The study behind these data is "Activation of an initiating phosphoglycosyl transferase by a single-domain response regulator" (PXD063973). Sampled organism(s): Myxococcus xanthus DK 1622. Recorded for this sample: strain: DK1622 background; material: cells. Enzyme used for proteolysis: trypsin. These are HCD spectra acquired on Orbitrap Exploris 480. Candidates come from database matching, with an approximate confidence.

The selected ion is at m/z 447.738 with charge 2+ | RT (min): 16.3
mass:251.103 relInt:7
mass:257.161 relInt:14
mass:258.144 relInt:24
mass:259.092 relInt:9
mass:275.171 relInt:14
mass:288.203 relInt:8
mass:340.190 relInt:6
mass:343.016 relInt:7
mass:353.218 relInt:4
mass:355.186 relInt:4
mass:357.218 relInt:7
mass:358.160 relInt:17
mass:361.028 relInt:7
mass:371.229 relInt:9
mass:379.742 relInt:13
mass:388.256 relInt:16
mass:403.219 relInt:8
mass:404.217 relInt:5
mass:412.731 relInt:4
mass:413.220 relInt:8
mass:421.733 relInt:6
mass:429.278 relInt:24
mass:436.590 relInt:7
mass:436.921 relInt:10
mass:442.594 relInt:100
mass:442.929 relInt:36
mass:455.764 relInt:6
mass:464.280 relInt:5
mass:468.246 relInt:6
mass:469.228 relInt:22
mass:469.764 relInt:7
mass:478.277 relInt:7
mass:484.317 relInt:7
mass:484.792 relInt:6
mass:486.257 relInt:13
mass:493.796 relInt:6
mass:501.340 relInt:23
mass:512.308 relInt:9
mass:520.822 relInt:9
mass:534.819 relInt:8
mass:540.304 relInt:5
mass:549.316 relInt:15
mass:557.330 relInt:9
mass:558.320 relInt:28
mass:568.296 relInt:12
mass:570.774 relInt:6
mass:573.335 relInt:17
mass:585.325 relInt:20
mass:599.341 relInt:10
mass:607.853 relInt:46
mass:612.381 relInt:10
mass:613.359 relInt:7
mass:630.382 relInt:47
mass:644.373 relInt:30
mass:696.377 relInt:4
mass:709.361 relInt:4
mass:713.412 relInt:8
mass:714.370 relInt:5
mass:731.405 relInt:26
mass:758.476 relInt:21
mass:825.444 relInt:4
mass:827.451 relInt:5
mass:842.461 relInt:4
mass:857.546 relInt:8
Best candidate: YSAGVELR (highly likely, 90%)
Theoretical neutral mass: 893.4607 Da
Species: Myxococcus xanthus
Neutral mass: 893.461 Da
Stretches of unproven order: G4-E6, L7-R8
Fragment assignments:
251.103,b2
288.203,y2
573.335,y5
644.373,y6
731.405,y7
Probable second peptide in the scan: KVEEVKELLQK, 3+, precursor 448.27. Ions: y2 275.171, y3 388.256, b4 486.257, y4 501.340, b5 585.325, y5 630.382, y6 758.476, b7 842.461, y7 857.546